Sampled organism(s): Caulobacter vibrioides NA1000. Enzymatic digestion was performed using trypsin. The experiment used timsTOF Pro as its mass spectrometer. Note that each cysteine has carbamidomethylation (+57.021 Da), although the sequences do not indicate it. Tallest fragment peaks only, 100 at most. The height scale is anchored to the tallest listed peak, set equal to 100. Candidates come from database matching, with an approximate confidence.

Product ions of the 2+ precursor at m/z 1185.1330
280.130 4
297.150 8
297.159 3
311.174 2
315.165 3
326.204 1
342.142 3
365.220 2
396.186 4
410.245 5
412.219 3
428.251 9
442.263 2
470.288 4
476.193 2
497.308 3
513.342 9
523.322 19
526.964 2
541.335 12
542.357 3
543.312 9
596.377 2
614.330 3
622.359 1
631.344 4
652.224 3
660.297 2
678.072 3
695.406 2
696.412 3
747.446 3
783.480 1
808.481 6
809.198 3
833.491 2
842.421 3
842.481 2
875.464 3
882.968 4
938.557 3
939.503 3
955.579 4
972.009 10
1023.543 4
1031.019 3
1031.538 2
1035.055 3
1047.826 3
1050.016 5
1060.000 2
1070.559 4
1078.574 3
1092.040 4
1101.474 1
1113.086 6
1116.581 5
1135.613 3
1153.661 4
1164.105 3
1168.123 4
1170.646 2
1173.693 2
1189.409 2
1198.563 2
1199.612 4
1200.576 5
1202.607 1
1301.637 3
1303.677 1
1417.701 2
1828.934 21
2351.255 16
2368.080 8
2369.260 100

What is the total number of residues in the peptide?
Its length is 22 residues.

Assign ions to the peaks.
297.159 b3-H2O | 315.165 b3 | 410.245 b4-H2O | 428.251 b4 | 442.263 int(NTIL) | 513.342 a5 | 523.322 b5-H2O | 541.335 b5 | 543.312 y5 | 695.406 b7 | 808.481 b8 | 842.421 y8 | 955.579 b9 | 1078.574 y20++ | 1135.613 y21++ | 1170.646 b11 | 1199.612 y11 | 1828.934 y17 | 2369.260 p

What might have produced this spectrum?
VNTILPGIFNTPLM[Oxidation]NNAPEAVK (confident)